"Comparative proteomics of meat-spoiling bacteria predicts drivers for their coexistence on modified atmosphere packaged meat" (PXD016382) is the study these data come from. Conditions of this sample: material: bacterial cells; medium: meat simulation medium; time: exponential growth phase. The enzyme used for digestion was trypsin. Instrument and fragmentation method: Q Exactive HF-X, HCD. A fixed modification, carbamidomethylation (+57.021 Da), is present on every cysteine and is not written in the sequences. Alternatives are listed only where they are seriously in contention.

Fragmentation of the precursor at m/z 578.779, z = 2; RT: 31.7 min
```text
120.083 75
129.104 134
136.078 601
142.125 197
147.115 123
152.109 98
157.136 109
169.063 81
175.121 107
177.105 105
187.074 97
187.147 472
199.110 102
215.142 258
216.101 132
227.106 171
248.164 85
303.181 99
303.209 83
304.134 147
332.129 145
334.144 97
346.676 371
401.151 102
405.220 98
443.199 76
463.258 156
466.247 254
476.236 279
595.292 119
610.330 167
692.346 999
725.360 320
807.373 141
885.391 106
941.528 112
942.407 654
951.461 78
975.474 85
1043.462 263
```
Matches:
1) LTGCDFSQTK | 0.99
Share of listed intensity explained: 37%
Precursor neutral mass: 1155.543 Da
Annotated peaks: {"y1 +K": 147.115, "y2 +T": 248.164, "y4 +SQ": 463.258, "y5 +F": 610.330, "y6 +D": 725.360, "y7 +C": 885.391, "y7++": 443.199, "y8 +G": 942.407, "y9 +T": 1043.462, "b2 +LT": 215.142, "y1-H2O": 129.104, "a2": 187.147, "immonium F": 120.083}